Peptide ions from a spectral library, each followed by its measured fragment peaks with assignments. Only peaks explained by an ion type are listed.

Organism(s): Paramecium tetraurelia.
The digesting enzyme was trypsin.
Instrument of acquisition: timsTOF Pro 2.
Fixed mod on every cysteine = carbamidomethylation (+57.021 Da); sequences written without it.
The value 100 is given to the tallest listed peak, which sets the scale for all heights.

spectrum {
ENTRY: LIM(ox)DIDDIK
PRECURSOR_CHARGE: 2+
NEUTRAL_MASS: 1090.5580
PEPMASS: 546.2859
• 84.081; 10 imm(K-NH3)
• 86.097; 100 imm(L/I)
• 129.102; 15 y1-H2O
• 130.086; 7 y1-NH3
• 147.112; 13 y1
• 199.180; 61 a2
• 227.174; 11 b2
• 260.196; 23 y2
• 263.069; 3 int(M(ox)D)
• 375.228; 2 y3
• 376.151; 4 int(IM(ox)D)
• 490.246; 10 y4
• 603.331; 6 y5
• 718.357; 13 y6
• 801.389; 25 y7-CH4SO
• 865.395; 41 y7
}
Probability correct: 99%

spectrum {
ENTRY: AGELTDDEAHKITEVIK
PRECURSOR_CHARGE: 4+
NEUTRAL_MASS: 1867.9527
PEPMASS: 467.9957
• 129.065; 32 b2
• 129.102; 55 y1-H2O
• 130.086; 12 y1-NH3
• 147.113; 46 y1
• 258.107; 6 b3
• 260.196; 12 y2
• 589.351; 7 y5
• 699.360; 39 y12²⁺
• 702.439; 12 y6
• 830.536; 11 y7
• 1498.770; 100 y13
}
Probability correct: 99%